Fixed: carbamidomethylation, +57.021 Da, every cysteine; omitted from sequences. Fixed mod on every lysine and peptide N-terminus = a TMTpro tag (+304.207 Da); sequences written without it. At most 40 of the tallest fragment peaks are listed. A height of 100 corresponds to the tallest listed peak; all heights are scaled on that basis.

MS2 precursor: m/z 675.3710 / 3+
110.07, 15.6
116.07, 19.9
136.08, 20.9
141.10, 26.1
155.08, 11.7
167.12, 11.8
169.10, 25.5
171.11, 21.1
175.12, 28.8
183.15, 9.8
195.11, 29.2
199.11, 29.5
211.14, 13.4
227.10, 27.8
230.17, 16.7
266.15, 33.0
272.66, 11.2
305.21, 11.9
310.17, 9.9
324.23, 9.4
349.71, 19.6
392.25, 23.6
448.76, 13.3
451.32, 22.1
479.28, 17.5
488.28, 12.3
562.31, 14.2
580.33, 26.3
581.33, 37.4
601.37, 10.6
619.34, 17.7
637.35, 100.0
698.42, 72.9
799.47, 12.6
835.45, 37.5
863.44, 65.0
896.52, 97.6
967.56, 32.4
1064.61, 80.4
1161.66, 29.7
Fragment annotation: 175.12 y1, 488.28 y4, 601.37 y5, 698.42 y6, 349.71 y6²⁺, 799.47 y7, 896.52 y8, 448.76 y8²⁺, 967.56 y9, 1064.61 y10, 1161.66 y11, 581.33 y11²⁺, 392.25 b1, 479.28 b2, 580.33 b3, 637.35 b4, 863.44 b6, 562.31 b3-H2O, 619.34 b4-H2O, 835.45 a6, 141.10 internal PA-CO, 155.08 internal GP, 167.12 internal PP-CO, 169.10 internal PA, 171.11 internal PT-CO, 183.15 internal PL-CO, 195.11 internal PP, 199.11 internal PT, 211.14 internal PL, 227.10 internal PE, 266.15 internal PPA, 324.23 internal PLL, 305.21 tag ion
Likeliest peptide: SSTGPEPPAPTPLLAER - 0.99
Modifications: only the fixed ones; Molecular formula: C83[13C]7H147N21[15N]2O29; Theoretical neutral mass: 2023.0911 Da; Precursor mass error: +0.1 ppm; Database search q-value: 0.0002; Organism: Homo sapiens; Order not shown by the fragments: P5-E6, L14-E16

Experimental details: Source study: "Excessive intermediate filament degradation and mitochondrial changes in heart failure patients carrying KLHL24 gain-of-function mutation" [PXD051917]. The sample material stems from Homo sapiens. Cardiomyocytes were lysed in SDS, reduced, alkylated, digested with trypsin, labelled with TMTpro, pooled and split into 20 high-pH fractions. FFPE heart tissue was digested label-free. Both were run on nanoLC C18 with Orbitrap Exploris 480 DDA. Proteins were digested with trypsin. Instrument = Orbitrap Exploris 480; fragmentation = HCD.